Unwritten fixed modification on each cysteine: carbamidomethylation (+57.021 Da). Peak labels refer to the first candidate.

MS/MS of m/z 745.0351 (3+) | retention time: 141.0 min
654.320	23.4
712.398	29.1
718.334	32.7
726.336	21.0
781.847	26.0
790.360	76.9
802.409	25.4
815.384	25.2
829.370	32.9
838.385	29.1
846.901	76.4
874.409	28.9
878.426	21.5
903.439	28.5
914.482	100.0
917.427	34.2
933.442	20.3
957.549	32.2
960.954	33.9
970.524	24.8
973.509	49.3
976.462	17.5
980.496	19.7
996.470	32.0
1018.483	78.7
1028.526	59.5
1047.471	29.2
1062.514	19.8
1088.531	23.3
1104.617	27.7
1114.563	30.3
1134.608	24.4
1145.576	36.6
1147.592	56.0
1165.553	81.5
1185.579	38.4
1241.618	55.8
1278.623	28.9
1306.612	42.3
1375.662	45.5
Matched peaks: 726.336 [y(13)²⁺], 790.360 [y(15)²⁺], 846.901 [y(16)²⁺], 903.439 [y(17)²⁺], 960.954 [y(18)²⁺], 996.470 [y(19)²⁺], 781.847 [y(15)-NH3²⁺], 838.385 [y(16)-NH3²⁺], 1134.608 [b(13)-H2O]
Peptide candidates:
  AGLADILGAAGNQNVQGEEQQK plus a sodium ion in place of a proton (+21.982 Da), site not determined [low, 40%]
  another sequence or form [low, 60%]

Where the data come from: The study covers Homo sapiens and Toxoplasma gondii RH. Experimental condition: strain: RH AP2XII-1 mAID / AP2XI-2 mAID; material: infected human foreskin fibroblast cells; genotype: AP2XII-1 and AP2XI-2 conditional double knockdown (auxin-inducible degron); treatment: indole-3-acetic acid (AP2 depletion); time: 48 h; medium: DMEM with 10% fetal bovine serum. The proteins underwent trypsin digestion. The peptides were measured on Q Exactive HF.